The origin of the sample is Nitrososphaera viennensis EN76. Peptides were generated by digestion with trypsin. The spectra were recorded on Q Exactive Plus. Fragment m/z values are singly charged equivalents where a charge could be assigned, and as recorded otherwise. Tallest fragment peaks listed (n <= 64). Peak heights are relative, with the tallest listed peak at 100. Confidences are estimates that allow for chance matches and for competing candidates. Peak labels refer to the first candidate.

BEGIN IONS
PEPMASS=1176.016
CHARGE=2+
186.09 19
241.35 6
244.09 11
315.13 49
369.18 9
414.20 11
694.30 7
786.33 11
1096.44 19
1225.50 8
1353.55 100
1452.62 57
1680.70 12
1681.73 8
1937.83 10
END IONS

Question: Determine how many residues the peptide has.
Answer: Length: 20 residues.

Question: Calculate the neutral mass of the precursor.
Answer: Computed: 2350.017 Da. Method: (m/z − 1.00728) × 2.

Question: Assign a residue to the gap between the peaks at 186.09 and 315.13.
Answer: The peaks are 129.04 apart, matching glutamate (E) with residue mass 129.04.

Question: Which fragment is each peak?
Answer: {"186.09": "b2", "244.09": "int NE", "315.13": "b3", "414.20": "b4", "694.30": "y5", "786.33": "b7", "1096.44": "y8", "1225.50": "y9", "1353.55": "y11", "1452.62": "y12", "1680.70": "y14", "1937.83": "y16"}

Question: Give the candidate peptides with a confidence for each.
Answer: ANEVEQDIVGAEWSEHC(cam)SYK, 99%

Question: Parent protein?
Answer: Phosphoribosylformylglycinamidine synthase subunit PurL (purL, A0A060HNR8), residues 20 to 39.